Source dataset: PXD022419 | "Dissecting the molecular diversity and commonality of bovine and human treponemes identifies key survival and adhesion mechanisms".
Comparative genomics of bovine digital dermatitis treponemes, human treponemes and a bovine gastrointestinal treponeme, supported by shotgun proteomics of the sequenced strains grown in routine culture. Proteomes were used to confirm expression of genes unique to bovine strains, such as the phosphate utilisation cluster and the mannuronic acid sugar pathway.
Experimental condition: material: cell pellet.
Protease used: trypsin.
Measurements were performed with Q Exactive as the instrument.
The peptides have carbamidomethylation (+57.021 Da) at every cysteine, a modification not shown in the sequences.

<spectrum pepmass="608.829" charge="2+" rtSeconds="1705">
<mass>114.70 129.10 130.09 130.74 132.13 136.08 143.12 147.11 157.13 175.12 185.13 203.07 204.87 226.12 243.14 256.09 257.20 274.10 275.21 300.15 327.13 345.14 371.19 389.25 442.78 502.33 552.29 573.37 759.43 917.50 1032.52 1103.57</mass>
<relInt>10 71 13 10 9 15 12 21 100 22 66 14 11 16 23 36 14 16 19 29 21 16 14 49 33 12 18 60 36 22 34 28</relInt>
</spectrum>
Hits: {"IADSAADALNKK": 0.99}
Elemental formula: C51H89N15O19
Calculated monoisotopic mass: 1215.6459 Da
Explained intensity: 82%
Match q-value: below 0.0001
From protein: Uncharacterized protein (HMPREF9195_00692, A0AA87TGZ4)
Position in protein: 390-401
Observed mass: 1215.643 Da
Ions assigned: 129.10 (y1-H2O); 130.09 (y1-NH3); 147.11 (y1); 157.13 (a2); 185.13 (b2); 203.07 (int(DS)); 243.14 (int(NK)); 256.09 (int(ADS-H2O)); 257.20 (y2-H2O); 274.10 (int(ADS)); 275.21 (y2); 300.15 (b3); 345.14 (int(ADSA)); 371.19 (int(ADAL)); 389.25 (y3); 502.33 (y4); 552.29 (y11²⁺); 573.37 (y5); 759.43 (y7); 917.50 (y9); 1032.52 (y10); 1103.57 (y11)